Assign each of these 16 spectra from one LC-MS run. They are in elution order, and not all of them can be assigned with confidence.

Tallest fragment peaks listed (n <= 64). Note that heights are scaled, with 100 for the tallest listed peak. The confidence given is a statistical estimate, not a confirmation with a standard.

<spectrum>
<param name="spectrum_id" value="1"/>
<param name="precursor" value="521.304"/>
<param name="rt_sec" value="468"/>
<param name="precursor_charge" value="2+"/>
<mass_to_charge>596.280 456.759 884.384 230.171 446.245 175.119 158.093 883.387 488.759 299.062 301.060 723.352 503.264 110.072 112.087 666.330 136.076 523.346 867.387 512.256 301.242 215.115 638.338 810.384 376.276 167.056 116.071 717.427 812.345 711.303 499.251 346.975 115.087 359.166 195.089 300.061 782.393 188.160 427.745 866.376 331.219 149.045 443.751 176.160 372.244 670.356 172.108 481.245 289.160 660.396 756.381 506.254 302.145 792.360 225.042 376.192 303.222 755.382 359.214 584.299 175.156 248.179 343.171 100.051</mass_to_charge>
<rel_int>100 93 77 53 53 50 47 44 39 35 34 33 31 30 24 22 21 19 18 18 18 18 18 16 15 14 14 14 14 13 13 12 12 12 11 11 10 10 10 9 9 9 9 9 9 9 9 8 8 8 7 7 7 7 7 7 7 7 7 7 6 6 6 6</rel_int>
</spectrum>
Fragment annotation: none made
Best match: unassigned
Precursor neutral mass: 1040.593 Da

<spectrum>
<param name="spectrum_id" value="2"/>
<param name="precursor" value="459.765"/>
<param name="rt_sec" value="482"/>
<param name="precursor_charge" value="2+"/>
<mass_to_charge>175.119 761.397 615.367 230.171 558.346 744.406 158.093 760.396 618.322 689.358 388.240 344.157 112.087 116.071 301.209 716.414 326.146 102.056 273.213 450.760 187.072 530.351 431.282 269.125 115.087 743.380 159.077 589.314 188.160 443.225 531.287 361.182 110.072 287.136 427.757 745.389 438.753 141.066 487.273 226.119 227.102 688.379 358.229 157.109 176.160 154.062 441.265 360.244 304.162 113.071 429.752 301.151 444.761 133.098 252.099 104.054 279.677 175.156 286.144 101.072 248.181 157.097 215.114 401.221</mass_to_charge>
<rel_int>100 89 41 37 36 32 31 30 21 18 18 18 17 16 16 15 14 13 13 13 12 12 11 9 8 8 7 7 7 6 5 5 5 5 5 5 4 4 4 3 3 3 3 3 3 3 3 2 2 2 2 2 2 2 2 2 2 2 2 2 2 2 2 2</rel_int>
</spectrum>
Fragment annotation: 102.056 (imm. E); 112.087 (imm. R-NH3); 141.066 (internal SA-H2O); 157.097 (internal VG); 157.109 (y1-H2O); 158.093 (y1-NH3); 159.077 (internal SA); 175.119 (y1); 187.072 (internal GE); 230.171 (tag ion); 273.213 (a1); 287.136 (y2-NH3); 301.151 (y6-NH3²⁺); 301.209 (b1); 304.162 (y2); 344.157 (y3-NH3); 360.244 (a2); 361.182 (y3); 388.240 (b2); 431.282 (a3); 441.265 (b3-H2O); 443.225 (y4-NH3); 450.760 (precursor-H2O²⁺); 530.351 (a4); 531.287 (y5); 558.346 (b4); 615.367 (b5); 618.322 (y6); 716.414 (a6); 744.406 (b6)
Best match: (+229.16)-ASAVGER
Est. probability: 60%
Runners-up: -
Precursor neutral mass: 917.515 Da

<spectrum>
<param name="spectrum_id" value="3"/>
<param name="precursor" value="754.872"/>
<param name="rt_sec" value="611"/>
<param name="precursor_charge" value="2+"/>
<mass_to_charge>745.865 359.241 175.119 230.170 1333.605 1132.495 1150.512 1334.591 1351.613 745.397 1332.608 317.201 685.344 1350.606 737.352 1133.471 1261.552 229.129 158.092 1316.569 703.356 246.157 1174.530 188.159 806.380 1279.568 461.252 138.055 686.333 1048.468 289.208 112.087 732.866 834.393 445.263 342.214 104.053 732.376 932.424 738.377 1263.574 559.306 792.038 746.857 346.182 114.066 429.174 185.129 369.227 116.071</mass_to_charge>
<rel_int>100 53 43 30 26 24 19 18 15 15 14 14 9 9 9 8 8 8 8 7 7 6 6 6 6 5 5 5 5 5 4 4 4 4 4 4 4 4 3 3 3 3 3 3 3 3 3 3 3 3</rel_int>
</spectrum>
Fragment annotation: 104.053 (imm. M); 112.087 (imm. R-NH3); 158.092 (y1-NH3); 175.119 (y1); 185.129 (internal IA); 229.129 (y2-NH3); 230.170 (tag ion); 246.157 (y2); 289.208 (a1); 317.201 (b1); 342.214 (y3-NH3); 359.241 (y3); 445.263 (b2); 559.306 (b3); 745.865 (precursor-H2O²⁺); 834.393 (b5); 932.424 (y8-H2O); 1132.495 (b8-H2O); 1133.471 (b8-NH3); 1150.512 (b8); 1174.530 (y10-H2O); 1263.574 (b9)
Best match: (+229.16)-SQNQM(+15.99)NSDIAR
Est. probability: 75%
Runners-up: -
Precursor neutral mass: 1507.729 Da

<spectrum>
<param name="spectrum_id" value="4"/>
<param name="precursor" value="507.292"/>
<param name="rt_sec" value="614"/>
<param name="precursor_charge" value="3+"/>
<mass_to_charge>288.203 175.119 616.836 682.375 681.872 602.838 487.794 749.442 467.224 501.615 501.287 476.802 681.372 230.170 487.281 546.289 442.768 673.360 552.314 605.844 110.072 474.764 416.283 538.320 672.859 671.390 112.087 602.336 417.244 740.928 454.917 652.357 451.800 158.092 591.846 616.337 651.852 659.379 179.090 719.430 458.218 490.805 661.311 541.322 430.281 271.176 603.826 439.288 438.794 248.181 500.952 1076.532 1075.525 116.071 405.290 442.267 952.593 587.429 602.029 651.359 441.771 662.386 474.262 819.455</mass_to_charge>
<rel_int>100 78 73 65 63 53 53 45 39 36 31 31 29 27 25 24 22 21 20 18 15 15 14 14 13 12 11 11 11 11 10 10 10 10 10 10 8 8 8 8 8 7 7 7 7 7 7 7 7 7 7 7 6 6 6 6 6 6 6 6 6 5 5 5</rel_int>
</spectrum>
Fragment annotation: none made
Best match: no confident match
Precursor neutral mass: 1518.854 Da

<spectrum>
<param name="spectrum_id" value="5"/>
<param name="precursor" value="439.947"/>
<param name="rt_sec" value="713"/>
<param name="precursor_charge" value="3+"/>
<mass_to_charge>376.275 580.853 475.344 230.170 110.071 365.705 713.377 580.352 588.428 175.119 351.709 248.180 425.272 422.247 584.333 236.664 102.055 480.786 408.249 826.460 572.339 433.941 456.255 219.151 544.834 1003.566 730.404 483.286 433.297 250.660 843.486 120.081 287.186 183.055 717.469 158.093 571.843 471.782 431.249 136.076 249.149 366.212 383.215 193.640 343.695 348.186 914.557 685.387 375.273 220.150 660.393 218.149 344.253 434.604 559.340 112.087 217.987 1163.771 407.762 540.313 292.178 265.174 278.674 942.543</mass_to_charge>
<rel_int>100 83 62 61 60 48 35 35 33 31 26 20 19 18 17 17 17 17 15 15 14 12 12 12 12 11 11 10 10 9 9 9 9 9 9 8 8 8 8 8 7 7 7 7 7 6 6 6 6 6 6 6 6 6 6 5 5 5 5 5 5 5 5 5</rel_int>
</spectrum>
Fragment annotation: 102.055 (imm. E); 112.087 (imm. R-NH3); 193.640 (b1²⁺); 230.170 (tag ion); 250.660 (b2²⁺); 292.178 (b3-H2O²⁺); 365.705 (b4²⁺); 376.275 (y1); 422.247 (b5²⁺); 433.941 (precursor-H2O³⁺); 471.782 (b6²⁺); 475.344 (y2); 483.286 (b2-NH3); 584.333 (b3-NH3); 588.428 (y3); 713.377 (b4-NH3); 717.469 (y4); 730.404 (b4); 826.460 (b5-NH3); 843.486 (b5); 914.557 (y6-H2O)
Best match: (+229.16)-RNTELVK(+229.16)
Est. probability: 95%
Runners-up: -
Modifications: a TMT 6/10/11-plex tag on the N-terminus and a TMT 6/10/11-plex tag on K7 | Matched intensity: 47% | Precursor neutral mass: 1316.819 Da

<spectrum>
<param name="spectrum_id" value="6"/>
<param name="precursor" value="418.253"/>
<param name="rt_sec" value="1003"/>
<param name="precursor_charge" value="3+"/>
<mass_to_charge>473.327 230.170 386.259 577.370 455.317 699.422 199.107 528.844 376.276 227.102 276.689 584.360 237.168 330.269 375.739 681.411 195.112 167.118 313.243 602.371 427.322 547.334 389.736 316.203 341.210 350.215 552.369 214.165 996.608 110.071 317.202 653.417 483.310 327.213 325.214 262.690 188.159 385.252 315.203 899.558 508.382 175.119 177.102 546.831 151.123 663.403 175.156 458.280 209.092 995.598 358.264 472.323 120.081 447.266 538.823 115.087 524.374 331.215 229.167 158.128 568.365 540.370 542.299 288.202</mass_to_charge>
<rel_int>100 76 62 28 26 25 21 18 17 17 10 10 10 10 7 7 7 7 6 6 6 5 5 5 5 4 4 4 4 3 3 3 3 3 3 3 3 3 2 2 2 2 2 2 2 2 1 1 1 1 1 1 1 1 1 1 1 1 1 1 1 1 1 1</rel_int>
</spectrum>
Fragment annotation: none made
Best match: unidentified
Precursor neutral mass: 1251.737 Da

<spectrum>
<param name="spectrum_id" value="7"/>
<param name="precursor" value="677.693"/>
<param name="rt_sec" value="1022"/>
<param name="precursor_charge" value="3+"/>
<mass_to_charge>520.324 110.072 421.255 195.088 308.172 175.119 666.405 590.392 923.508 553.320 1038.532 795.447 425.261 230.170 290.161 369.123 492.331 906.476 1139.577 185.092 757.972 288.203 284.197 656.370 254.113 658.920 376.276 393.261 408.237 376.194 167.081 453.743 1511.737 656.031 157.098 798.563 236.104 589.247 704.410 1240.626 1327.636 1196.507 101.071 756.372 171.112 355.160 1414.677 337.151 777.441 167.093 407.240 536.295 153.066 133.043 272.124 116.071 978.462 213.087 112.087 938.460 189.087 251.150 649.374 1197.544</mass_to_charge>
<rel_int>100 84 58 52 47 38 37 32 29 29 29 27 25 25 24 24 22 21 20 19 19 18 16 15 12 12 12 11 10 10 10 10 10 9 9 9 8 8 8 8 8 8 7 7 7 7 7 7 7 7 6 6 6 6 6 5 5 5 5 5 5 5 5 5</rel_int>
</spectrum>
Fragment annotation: none made
Best match: no peptide assigned
Precursor neutral mass: 2030.057 Da

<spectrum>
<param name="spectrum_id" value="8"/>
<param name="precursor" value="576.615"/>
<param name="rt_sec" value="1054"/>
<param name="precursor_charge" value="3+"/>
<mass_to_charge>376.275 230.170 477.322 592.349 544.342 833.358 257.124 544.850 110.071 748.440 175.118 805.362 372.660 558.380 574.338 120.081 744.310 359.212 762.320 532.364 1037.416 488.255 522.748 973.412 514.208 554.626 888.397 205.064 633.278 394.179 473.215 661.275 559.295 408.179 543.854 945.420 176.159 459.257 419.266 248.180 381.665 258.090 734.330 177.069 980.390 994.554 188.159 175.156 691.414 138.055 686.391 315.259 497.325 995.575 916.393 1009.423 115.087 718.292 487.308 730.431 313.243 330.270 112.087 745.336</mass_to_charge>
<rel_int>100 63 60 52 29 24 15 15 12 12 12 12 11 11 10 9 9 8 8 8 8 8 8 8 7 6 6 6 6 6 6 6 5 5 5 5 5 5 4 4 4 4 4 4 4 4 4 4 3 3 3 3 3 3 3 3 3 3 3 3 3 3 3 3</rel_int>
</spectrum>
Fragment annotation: none made
Best match: unidentified
Precursor neutral mass: 1726.823 Da

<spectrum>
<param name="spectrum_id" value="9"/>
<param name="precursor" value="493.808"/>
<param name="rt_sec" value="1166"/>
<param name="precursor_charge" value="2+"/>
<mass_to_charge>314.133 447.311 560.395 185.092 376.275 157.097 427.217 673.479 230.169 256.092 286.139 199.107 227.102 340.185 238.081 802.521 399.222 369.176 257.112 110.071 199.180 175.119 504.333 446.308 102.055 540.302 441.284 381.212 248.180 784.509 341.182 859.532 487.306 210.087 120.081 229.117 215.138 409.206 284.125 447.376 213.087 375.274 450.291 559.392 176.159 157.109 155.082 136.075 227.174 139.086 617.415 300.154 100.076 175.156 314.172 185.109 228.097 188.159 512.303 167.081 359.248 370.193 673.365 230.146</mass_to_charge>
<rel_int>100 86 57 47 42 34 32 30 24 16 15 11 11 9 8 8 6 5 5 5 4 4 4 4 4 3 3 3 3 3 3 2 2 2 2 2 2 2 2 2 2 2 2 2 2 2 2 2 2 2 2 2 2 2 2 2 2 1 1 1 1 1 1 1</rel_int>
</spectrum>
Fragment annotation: none made
Best match: none found
Precursor neutral mass: 985.601 Da

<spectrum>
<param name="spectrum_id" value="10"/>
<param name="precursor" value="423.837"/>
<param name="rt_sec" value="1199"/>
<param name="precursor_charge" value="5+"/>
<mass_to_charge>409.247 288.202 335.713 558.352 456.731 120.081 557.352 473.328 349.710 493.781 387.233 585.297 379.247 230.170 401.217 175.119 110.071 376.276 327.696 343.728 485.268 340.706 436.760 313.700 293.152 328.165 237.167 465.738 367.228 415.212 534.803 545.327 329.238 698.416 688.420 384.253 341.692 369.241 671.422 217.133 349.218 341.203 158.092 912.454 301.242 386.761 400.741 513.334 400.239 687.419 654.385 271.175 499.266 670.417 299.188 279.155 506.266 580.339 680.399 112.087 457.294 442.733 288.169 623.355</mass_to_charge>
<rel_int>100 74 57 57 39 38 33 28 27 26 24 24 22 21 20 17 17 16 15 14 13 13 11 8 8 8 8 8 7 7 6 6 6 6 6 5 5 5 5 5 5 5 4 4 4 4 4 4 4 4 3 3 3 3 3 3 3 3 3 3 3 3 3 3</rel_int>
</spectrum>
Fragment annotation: none made
Best match: none found
Precursor neutral mass: 2114.149 Da

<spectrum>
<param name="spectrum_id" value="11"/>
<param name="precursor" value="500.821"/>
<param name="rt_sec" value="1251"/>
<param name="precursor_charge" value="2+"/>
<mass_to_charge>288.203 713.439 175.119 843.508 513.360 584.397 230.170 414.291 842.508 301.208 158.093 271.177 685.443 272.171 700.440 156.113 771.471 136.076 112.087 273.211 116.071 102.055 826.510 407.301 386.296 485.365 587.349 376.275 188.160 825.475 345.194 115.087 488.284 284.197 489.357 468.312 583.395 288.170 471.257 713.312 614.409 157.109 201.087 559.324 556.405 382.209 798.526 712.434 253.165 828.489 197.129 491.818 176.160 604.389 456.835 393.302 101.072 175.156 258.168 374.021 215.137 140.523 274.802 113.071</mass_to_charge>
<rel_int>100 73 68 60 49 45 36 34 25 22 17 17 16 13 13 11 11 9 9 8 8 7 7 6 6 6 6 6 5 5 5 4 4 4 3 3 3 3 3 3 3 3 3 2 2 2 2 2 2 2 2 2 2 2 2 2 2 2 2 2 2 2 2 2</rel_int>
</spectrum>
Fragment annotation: 102.055 (imm. E); 112.087 (imm. R-NH3); 157.109 (y1-H2O); 158.093 (y1-NH3); 175.119 (y1); 201.087 (internal AE); 230.170 (tag ion); 271.177 (y2-NH3); 273.211 (a1); 284.197 (internal LVA); 288.203 (y2); 301.208 (b1); 386.296 (a2); 414.291 (b2); 471.257 (y4-NH3); 485.365 (a3); 488.284 (y4); 491.818 (precursor-H2O²⁺); 513.360 (b3); 556.405 (a4); 584.397 (b4); 587.349 (y5); 685.443 (a5); 700.440 (y6); 713.439 (b5)
Best match: (+229.16)-ALVAELR
Est. probability: 80%
Runners-up: -
Precursor neutral mass: 999.627 Da

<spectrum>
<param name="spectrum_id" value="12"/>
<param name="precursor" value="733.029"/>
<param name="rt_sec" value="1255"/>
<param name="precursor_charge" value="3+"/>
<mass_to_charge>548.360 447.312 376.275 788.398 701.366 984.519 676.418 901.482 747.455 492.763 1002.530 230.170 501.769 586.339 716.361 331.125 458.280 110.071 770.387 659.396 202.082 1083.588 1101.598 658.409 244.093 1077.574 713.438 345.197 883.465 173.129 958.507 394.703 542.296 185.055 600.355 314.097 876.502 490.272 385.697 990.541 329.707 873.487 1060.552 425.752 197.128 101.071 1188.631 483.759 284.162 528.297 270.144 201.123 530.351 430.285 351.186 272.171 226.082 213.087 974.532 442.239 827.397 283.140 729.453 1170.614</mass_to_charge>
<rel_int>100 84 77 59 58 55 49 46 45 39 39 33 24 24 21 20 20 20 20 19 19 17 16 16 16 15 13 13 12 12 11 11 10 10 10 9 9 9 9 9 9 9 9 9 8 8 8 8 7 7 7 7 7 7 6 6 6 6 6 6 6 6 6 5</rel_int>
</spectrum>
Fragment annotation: none made
Best match: unassigned
Precursor neutral mass: 2196.065 Da

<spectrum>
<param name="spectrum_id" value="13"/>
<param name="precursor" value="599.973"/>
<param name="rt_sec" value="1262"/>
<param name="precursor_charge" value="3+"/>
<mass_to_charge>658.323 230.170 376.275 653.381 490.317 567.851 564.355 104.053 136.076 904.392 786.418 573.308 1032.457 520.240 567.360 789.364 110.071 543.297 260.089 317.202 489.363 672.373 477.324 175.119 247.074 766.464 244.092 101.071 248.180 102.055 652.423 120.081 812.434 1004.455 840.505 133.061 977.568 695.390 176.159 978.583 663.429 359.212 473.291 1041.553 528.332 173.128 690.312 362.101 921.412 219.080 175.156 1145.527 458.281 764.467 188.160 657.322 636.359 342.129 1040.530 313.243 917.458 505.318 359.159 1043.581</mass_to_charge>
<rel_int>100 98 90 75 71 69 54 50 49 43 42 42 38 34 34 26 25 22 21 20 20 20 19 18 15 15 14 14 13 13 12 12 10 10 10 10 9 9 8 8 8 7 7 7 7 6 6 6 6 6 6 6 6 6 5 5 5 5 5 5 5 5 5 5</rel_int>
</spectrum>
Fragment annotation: 101.071 (imm. Q); 102.055 (imm. E); 104.053 (imm. M); 136.076 (imm. Y); 219.080 (internal DM-CO); 230.170 (tag ion); 244.092 (internal DQ); 247.074 (internal DM); 317.202 (b1); 342.129 (internal PED); 362.101 (internal DMD); 376.275 (y1); 473.291 (y2-NH3); 490.317 (y2); 520.240 (internal DQLY); 543.297 (b3); 636.359 (y3-NH3); 653.381 (y3); 658.323 (b4); 766.464 (y4); 789.364 (b5); 904.392 (b6); 1004.455 (a7); 1032.457 (b7); 1145.527 (b8)
Best match: (+229.16)-SPEDMDQLYNK(+229.16)
Est. probability: 99%
Runners-up: -
Modifications: a TMT 6/10/11-plex tag on the N-terminus and a TMT 6/10/11-plex tag on K11 | Matched intensity: 59% | Protein match: tRNA-splicing endonuclease subunit Sen2 (TSEN2, Q5ZIN2) | Protein's organism: Gallus gallus | Precursor neutral mass: 1796.897 Da

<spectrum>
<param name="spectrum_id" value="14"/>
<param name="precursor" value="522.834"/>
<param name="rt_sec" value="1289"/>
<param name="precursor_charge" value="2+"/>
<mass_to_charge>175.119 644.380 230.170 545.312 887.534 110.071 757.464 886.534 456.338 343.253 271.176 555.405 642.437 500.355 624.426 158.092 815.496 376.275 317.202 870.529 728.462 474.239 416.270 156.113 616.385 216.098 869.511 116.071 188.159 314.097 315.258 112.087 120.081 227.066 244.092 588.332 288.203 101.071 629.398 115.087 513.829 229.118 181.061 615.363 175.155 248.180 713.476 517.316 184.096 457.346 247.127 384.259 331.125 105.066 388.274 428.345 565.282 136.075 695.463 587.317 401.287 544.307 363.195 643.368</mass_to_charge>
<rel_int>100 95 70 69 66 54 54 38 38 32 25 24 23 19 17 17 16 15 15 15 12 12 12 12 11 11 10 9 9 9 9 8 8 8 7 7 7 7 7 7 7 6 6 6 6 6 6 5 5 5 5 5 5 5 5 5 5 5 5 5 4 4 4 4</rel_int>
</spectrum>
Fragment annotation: 112.087 (imm. R-NH3); 158.092 (y1-NH3); 175.119 (y1); 229.118 (internal VE); 230.170 (tag ion); 271.176 (y2-NH3); 288.203 (y2); 317.202 (b1); 384.259 (y3-NH3); 388.274 (a2); 401.287 (y3); 416.270 (b2); 500.355 (y4); 513.829 (precursor-H2O²⁺); 517.316 (a3); 545.312 (b3); 616.385 (a4); 629.398 (y5); 644.380 (b4); 728.462 (y6); 757.464 (b5)
Best match: (+229.16)-SVEVILR
Est. probability: 60%
Runners-up: (+229.16)-SVEVLIR 25%
These differ only by I and L, which have the same mass.
Precursor neutral mass: 1043.653 Da

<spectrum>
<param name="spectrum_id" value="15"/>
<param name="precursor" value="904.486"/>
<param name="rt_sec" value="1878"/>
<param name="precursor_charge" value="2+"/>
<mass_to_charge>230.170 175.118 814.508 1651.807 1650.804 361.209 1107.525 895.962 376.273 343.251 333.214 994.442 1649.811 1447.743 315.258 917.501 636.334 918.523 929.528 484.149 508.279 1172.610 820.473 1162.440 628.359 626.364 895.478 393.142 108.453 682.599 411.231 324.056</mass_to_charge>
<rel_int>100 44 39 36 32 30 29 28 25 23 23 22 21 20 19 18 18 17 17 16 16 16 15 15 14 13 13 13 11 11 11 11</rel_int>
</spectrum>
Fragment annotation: 175.118 (y1); 230.170 (tag ion); 333.214 (a1); 361.209 (b1); 508.279 (b2); 636.334 (b3); 814.508 (y7); 895.478 (precursor-H2O²⁺); 895.962 (precursor-NH3²⁺); 929.528 (y8); 994.442 (b6); 1107.525 (b7); 1172.610 (y10); 1447.743 (y12)
Best match: (+229.16)-MFQNEDLLSNIVR
Est. probability: 75%
Runners-up: -
Precursor neutral mass: 1806.957 Da

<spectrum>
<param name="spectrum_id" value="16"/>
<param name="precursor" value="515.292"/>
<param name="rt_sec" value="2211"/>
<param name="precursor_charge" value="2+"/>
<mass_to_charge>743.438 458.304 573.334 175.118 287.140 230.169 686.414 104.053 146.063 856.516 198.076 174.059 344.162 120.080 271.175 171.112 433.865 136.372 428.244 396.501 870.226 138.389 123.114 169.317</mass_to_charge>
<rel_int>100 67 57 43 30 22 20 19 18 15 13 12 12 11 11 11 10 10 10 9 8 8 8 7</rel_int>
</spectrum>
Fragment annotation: 104.053 (imm. M); 146.063 (a1); 174.059 (b1); 175.118 (y1); 287.140 (b2); 743.438 (y7); 856.516 (y8)
Best match: (+42.01)-MLLPLSSAR
Est. probability: 30%
Runners-up: -
Precursor neutral mass: 1028.569 Da

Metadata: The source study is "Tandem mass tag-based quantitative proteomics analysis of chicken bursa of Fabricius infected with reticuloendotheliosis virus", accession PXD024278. The sample originates from Gallus gallus. Conditions of this sample: strain: specific-pathogen-free chicken; material: bursa of Fabricius; fraction: 5. For digestion, trypsin was used. For these measurements the instrument was Q Exactive Plus and fragmentation was done by HCD.